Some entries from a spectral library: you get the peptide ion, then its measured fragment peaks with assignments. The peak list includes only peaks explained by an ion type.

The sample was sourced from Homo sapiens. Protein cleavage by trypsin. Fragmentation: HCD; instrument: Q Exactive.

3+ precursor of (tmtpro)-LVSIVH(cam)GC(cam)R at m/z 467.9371
110.072 170 H immonium
112.087 141 R-NH3 immonium
158.093 169 y_1-NH3
173.129 93 int(SI-CO)
175.119 678 y_1
201.124 77 int(SI)
218.060 87 int(GC(cam))
252.109 313 int(H(cam)G)
266.161 73 int(VH(cam)-CO)
293.629 627 y_4++
294.156 312 int(VH(cam))
305.214 289 whole tag
335.150 101 y_2
343.163 111 y_5++
390.304 305 a_1
392.171 815 y_3
418.299 999 b_1
517.367 666 b_2
569.225 285 y_4-NH3
576.404 108 a_3
586.252 866 y_4
586.389 390 b_3-H2O
604.399 953 b_3
685.320 454 y_5
689.489 106 a_4
699.473 127 b_4-H2O
717.483 143 b_4
798.405 105 y_6
885.437 339 y_7
984.505 273 y_8
Estimated probability: 0.90

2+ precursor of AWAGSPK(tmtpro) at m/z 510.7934
145.061 31 int(GS)
159.092 431 W immonium
198.087 82 int(AGS-H2O)
216.097 62 int(AGS)
230.129 626 a_2
258.123 639 b_2
305.214 140 whole tag
315.144 38 int(WAG)
329.161 61 b_3
337.711 36 y_4-H2O++
386.182 41 b_4
451.320 462 y_1
548.372 999 y_2
617.394 27 y_3-H2O
635.405 82 y_3
674.416 39 y_4-H2O
692.426 161 y_4
745.452 31 y_5-H2O
763.462 163 y_5
Estimated probability: 0.98